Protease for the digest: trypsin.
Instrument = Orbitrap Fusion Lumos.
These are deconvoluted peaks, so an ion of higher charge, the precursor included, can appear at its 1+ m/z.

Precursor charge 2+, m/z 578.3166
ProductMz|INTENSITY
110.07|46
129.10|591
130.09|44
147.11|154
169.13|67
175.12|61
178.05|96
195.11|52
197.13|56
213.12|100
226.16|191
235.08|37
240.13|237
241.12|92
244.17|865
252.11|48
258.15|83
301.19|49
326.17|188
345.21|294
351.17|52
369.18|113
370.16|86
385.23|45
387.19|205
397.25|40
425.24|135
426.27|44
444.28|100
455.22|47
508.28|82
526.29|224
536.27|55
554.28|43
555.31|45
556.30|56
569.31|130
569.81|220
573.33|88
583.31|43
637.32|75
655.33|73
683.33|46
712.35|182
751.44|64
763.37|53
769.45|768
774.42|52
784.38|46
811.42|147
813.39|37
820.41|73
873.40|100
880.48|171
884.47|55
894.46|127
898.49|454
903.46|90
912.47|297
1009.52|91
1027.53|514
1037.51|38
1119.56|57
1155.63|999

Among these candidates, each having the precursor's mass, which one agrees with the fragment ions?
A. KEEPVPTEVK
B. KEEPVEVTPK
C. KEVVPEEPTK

Select B (KEEPVEVTPK). Matching the b and y ions to the spectrum gives 10 for A, 16 for B and 7 for C.

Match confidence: secure, 99%
Fragment matches: y1-H2O 129.10; y1-NH3 130.09; y1 147.11; internal PV-CO 169.13; internal PV 197.13; y2-H2O 226.16; b2-H2O 240.13; b2-NH3 241.12; y2 244.17; b2 258.15; internal EPV 326.17; y3 345.21; b3-H2O 369.18; b3-NH3 370.16; y7²⁺ 385.23; b3 387.19; internal PVEV 425.24; y4-H2O 426.27; y4 444.28; internal EEPV 455.22; internal PVEVT 526.29; y5-H2O 555.31; y5-NH3 556.30; parent-H2O²⁺ 569.31; parent-NH3²⁺ 569.81; y5 573.33; b5 583.31; b6 712.35; y7-H2O 751.44; y7 769.45; b7 811.42; y8-H2O 880.48; a8 884.47; b8-H2O 894.46; y8 898.49; b8 912.47; b9 1009.52; y9 1027.53; parent 1155.63